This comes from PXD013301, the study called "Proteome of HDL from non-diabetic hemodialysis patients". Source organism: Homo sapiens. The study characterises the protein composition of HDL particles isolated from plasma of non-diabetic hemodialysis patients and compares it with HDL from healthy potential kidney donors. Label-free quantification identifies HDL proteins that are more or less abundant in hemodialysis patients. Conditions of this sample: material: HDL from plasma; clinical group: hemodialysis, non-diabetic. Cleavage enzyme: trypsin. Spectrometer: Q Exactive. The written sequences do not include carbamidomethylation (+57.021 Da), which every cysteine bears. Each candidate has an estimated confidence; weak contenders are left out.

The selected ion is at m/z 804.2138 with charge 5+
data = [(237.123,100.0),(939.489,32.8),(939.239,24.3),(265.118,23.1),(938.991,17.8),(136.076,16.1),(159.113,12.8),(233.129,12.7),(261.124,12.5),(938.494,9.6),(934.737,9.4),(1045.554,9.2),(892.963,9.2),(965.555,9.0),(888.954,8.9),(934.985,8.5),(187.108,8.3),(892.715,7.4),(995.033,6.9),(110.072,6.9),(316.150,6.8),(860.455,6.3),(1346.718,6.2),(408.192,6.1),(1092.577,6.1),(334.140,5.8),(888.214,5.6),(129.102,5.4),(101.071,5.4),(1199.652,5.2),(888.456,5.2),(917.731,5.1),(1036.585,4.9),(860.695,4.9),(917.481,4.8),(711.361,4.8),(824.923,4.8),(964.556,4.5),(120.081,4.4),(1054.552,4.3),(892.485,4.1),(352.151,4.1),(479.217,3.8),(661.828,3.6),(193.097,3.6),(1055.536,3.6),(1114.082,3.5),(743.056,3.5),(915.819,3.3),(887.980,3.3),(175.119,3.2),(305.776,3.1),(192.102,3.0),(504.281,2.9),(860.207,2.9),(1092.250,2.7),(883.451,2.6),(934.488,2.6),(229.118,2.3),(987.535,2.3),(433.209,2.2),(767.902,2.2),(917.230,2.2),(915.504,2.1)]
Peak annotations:
y1 +R: 175.119
y4 +ETV: 504.281
y11^2: 661.828
y12^2 +V: 711.361
y13^2 +L: 767.902
y14^2 +N: 824.923
y15^2 +Q: 888.954
y16^2 +V: 938.494
y17^2 +L: 995.033
y18^2 +T: 1045.554
y19^2 +H: 1114.082
y19^3: 743.056
y28^3: 1054.552
y29^3 +L: 1092.250
b2 +TY: 265.118
b3 +S: 352.151
b3-H2O: 334.140
b4-H2O: 433.209
a2: 237.123
internal SV-CO: 159.113
internal SV: 187.108
internal VE: 229.118
internal SVE: 316.150
internal YSVE: 479.217
imm Q: 101.071
imm H: 110.072
imm Y: 136.076
y16^2+i: 938.991
y16^2+2i: 939.489
y29^3+i: 1092.577
Best candidate: TYSVEYLDSSKLAGYLHTLVQNLVNNGYVRDETVR (90%)
PTMs: none
Explained intensity: 62%
Bond coverage: 15 of 34
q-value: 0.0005
Protein match: Phosphatidylcholine-sterol acyltransferase (LCAT, P04180)
Protein's organism: Homo sapiens
Precursor neutral mass: 4016.033 Da
Order taken from the database: T1-Y2, V4-Y6, D8-L16, N25-D31, E32-V34